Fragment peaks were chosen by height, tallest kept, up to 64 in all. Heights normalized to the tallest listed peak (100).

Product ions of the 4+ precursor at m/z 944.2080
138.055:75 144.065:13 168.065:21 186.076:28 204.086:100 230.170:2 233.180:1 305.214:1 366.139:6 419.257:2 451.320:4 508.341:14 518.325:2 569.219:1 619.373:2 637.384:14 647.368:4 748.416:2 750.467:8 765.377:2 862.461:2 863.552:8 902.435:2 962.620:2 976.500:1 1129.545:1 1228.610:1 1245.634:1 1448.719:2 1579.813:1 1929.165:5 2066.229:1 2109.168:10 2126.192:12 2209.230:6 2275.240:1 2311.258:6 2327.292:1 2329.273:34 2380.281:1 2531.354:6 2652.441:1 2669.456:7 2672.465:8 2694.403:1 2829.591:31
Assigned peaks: 451.320 is y1 +K[+304.2071], 508.341 is y2 +G, 637.384 is y3 +E, 750.467 is y4 +I, 863.552 is y5 +L, 962.620 is y6 +V, 419.257 is b1 +[+304.2071]-N, 518.325 is b2 +V, 647.368 is b3 +E, 748.416 is b4 +T, 862.461 is b5 +N, 976.500 is b6 +N, 1245.634 is b9-H2O, 619.373 is a3, 138.055 is ox HexNAc fragment, 144.065 is ox HexNAc fragment, 168.065 is ox HexNAc-2H2O, 186.076 is ox HexNAc-H2O, 204.086 is ox HexNAc, 366.139 is ox HexHexNAc, 2126.192 is Y0, 2329.273 is Y1, 2694.403 is Y3, 305.214 is tag ion
Candidate peptides: {"[+304.2071]-NVETNNSTVLIEGK[+304.2071], glycosylated (about 1648 Da of glycan, composition uncertain)": "90%"}
Observed mass: 3772.803 Da

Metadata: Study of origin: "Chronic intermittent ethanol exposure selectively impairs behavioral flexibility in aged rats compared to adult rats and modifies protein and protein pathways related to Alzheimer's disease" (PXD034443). The specimen is from Rattus norvegicus. Peptides were produced with trypsin as the protease. Spectra were acquired on Q Exactive HF.